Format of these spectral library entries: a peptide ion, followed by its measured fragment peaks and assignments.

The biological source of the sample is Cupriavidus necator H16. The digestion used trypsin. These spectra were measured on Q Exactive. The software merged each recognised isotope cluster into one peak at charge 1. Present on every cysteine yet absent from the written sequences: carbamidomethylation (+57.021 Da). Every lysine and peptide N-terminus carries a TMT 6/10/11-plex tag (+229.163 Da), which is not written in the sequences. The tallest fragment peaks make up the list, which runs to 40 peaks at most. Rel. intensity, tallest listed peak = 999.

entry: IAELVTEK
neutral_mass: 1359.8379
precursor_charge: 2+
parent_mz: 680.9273
peakList:
  110.072: 49
  120.082: 30
  136.076: 101
  143.119: 27
  173.151: 75
  175.120: 36
  186.154: 51
  230.171: 561  # intact tag
  233.130: 32
  261.126: 30
  315.261: 157  # a_1
  343.256: 190  # b_1
  376.277: 165  # y_1
  414.293: 90  # b_2
  433.299: 57
  505.320: 55  # y_2
  515.341: 65  # a_3
  537.291: 21
  543.336: 203  # b_3
  547.346: 21
  596.362: 45
  606.368: 135  # y_3
  618.383: 22
  628.426: 22  # a_4
  656.419: 123  # b_4
  675.404: 76
  678.403: 21
  705.436: 89  # y_4
  755.488: 105  # b_5
  818.520: 72  # y_5
  856.535: 37  # b_6
  947.562: 48  # y_6
  985.579: 27  # b_7
  1018.600: 129  # y_7
  1131.684: 31
  1188.712: 33
  1205.729: 330
  1313.839: 26
  1342.838: 25
  1360.848: 999  # p
Assignment confidence: very strong

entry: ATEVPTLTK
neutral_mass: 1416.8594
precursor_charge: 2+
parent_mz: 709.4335
peakList:
  110.072: 29
  136.077: 44
  143.119: 44
  173.150: 54
  175.120: 112
  186.154: 40
  187.145: 45
  230.171: 507  # intact tag
  273.214: 77  # a_1
  301.209: 148  # b_1
  301.245: 26
  329.237: 40
  358.230: 49
  376.277: 175  # y_1
  402.257: 67  # b_2
  475.346: 42
  477.325: 93  # y_2
  503.305: 74  # a_3
  531.300: 410  # b_3
  590.410: 48  # y_3
  592.331: 32
  602.373: 83  # a_4
  630.368: 266  # b_4
  633.391: 32
  643.401: 60
  705.415: 32
  713.396: 26
  788.510: 439  # y_5
  828.469: 37  # b_6
  887.578: 62  # y_6
  914.445: 53
  1060.585: 28
  1117.669: 47  # y_8
  1244.733: 54
  1259.746: 99
  1262.759: 135
  1264.752: 29
  1373.845: 47
  1399.847: 76
  1417.873: 999  # p
Assignment confidence: very strong